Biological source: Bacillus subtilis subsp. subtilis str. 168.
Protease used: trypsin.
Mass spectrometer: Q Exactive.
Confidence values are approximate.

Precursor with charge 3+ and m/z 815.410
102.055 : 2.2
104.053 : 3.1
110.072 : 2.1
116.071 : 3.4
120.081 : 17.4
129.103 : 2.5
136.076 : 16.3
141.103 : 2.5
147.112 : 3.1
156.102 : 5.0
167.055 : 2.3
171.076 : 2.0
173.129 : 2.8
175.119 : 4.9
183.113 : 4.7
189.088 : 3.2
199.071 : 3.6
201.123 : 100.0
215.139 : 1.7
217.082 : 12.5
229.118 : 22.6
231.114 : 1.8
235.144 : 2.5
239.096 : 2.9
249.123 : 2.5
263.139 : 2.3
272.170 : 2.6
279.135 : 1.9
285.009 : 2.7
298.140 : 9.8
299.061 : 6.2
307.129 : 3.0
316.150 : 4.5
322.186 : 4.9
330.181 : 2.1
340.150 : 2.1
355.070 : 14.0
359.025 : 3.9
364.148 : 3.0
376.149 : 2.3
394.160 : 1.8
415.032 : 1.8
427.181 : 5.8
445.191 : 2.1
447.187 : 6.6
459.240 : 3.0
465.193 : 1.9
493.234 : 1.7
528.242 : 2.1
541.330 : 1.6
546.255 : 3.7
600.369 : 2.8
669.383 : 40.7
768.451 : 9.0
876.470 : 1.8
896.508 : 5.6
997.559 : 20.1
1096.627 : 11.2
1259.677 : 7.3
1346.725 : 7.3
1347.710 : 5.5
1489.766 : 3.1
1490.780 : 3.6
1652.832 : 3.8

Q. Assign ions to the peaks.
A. [(102.055, "imm E"), (110.072, "imm H"), (120.081, "imm F"), (136.076, "imm Y"), (175.119, "y1"), (189.088, "int SE-CO"), (199.071, "int SE-H2O"), (201.123, "a2"), (217.082, "int SE"), (229.118, "b2"), (231.114, "int FT-H2O"), (235.144, "int VY-CO"), (249.123, "int FT"), (263.139, "int VY"), (279.135, "int YE(me)-CO"), (298.140, "b3-H2O"), (307.129, "int YE(me)"), (316.150, "b3"), (322.186, "y2"), (364.148, "int SEF"), (376.149, "int YE(me)S-H2O"), (394.160, "int YE(me)S"), (427.181, "b4-H2O"), (445.191, "b4"), (459.240, "y3"), (669.383, "y5"), (768.451, "y6"), (876.470, "y14^2"), (896.508, "y7"), (997.559, "y8"), (1096.627, "y9"), (1259.677, "y10"), (1346.725, "y11"), (1489.766, "y12"), (1490.780, "y12 M+1"), (1652.832, "y13")]

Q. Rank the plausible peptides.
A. DISEFTVYE(me)SYVTQVPLHFR (confidence 0.90)

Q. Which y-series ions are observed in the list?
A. y1, y2, y3, y5, y6, y7, y8, y9, y10, y11, y12, y13 and y14.

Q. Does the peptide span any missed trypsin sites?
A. Missed sites: 0.

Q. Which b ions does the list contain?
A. b2, b3 and b4.

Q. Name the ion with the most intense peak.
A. m/z 201.123 represents a2, namely the first 2 residues (DI), charge 1+, minus CO.